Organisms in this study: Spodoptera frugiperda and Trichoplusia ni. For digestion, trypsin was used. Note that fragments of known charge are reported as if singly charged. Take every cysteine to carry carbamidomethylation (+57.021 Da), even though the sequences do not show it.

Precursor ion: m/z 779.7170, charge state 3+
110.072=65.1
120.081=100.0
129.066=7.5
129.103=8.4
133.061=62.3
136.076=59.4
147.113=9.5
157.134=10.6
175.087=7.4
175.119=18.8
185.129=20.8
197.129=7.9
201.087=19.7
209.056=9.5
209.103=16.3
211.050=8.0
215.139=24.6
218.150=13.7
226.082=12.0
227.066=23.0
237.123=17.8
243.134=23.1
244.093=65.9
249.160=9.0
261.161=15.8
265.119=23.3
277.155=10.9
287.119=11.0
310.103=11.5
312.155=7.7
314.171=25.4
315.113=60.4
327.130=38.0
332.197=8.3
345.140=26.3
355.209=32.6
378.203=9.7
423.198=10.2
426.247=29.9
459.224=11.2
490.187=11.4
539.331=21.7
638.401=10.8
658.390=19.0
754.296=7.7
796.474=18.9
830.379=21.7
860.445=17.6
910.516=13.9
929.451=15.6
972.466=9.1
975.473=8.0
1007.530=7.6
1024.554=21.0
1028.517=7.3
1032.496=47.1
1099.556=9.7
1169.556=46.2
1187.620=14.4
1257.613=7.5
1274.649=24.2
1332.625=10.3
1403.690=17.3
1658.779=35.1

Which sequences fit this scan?
- DQTYLAELESYNNGTVLAHAK	0.99

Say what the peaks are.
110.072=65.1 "Imm-H"
120.081=100.0 "unassigned"
129.066=7.5 "unassigned"
129.103=8.4 "y1-H2O"
133.061=62.3 "unassigned"
136.076=59.4 "Imm-Y"
147.113=9.5 "y1"
157.134=10.6 "unassigned"
175.087=7.4 "unassigned"
175.119=18.8 "unassigned"
185.129=20.8 "unassigned"
197.129=7.9 "unassigned"
201.087=19.7 "unassigned"
209.056=9.5 "unassigned"
209.103=16.3 "unassigned"
211.050=8.0 "unassigned"
215.139=24.6 "unassigned"
218.150=13.7 "y2"
226.082=12.0 "b2-H2O"
227.066=23.0 "b2-NH3"
237.123=17.8 "unassigned"
243.134=23.1 "unassigned"
244.093=65.9 "b2"
249.160=9.0 "unassigned"
261.161=15.8 "unassigned"
265.119=23.3 "unassigned"
277.155=10.9 "unassigned"
287.119=11.0 "unassigned"
310.103=11.5 "unassigned"
312.155=7.7 "unassigned"
314.171=25.4 "internal LAE"
315.113=60.4 "unassigned"
327.130=38.0 "b3-H2O"
332.197=8.3 "unassigned"
345.140=26.3 "b3"
355.209=32.6 "y3"
378.203=9.7 "internal TYL"
423.198=10.2 "unassigned"
426.247=29.9 "y4"
459.224=11.2 "unassigned"
490.187=11.4 "unassigned"
539.331=21.7 "y5"
638.401=10.8 "y6"
658.390=19.0 "unassigned"
754.296=7.7 "unassigned"
796.474=18.9 "y8"
830.379=21.7 "unassigned"
860.445=17.6 "unassigned"
910.516=13.9 "y9"
929.451=15.6 "unassigned"
972.466=9.1 "unassigned"
975.473=8.0 "unassigned"
1007.530=7.6 "y10-NH3"
1024.554=21.0 "y10"
1028.517=7.3 "unassigned"
1032.496=47.1 "unassigned"
1099.556=9.7 "unassigned"
1169.556=46.2 "unassigned"
1187.620=14.4 "y11"
1257.613=7.5 "y12-NH3"
1274.649=24.2 "y12"
1332.625=10.3 "unassigned"
1403.690=17.3 "y13"
1658.779=35.1 "unassigned"